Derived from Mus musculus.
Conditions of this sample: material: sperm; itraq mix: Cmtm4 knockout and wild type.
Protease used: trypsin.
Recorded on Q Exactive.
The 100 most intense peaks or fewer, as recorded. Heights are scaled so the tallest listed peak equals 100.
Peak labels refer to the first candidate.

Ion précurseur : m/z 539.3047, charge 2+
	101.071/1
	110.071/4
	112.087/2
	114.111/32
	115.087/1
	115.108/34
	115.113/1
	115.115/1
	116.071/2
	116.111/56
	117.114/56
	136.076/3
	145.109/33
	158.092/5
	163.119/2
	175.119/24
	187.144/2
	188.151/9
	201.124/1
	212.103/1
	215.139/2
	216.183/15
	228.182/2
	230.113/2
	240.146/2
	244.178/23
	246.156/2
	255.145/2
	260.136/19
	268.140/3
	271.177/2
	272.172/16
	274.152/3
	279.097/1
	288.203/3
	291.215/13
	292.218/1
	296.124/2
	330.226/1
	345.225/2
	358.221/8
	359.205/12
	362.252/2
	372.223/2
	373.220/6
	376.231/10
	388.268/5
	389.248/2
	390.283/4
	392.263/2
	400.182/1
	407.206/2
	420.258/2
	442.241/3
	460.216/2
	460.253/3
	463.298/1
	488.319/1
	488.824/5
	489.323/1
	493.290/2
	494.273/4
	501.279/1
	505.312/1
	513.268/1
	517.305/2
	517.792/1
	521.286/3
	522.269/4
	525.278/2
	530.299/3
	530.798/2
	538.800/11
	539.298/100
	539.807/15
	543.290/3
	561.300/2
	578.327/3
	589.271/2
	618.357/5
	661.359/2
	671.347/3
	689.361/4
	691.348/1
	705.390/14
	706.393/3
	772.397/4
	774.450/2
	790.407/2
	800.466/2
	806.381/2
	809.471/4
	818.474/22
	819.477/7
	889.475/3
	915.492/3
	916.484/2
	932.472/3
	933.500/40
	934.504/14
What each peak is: 175.119: y1 | 288.203: y2 | 389.248: y3 | 517.305: y4 | 618.357: y5 | 705.390: y6 | 818.474: y7 | 260.136: b1 | 373.220: b2 | 460.253: b3 | 561.300: b4 | 689.361: b5 | 790.407: b6 | 158.092: y1-17 | 271.177: y2-17 | 372.223: y3-17 | 800.466: y7-18 | 442.241: b3-18 | 543.290: b4-18 | 671.347: b5-18 | 772.397: b6-18 | 345.225: a2 | 661.359: a5 | 530.299: parent-18^2 | 101.071: imm. Q | 112.087: imm. R-17 | 145.109: tag ion | 114.111: reporter ion | 115.108: reporter ion | 115.113: reporter ion | 115.115: reporter ion | 116.111: reporter ion | 117.114: reporter ion | 530.798: parent-18^2 13C | 706.393: y6 13C | 819.477: y7 13C
Best hit: (+144.10)-DLSTQTIR (prob. 95%) / (+144.10)-DLSTQTLR (prob. 5%)
The I/L forms fit the peaks equally well.
Formula: C42[13C]3H80N13[15N]O16; Theoretical neutral mass: 1076.5948 Da; Share of listed intensity explained: 48%; Backbone bonds with an ion: 7 of 7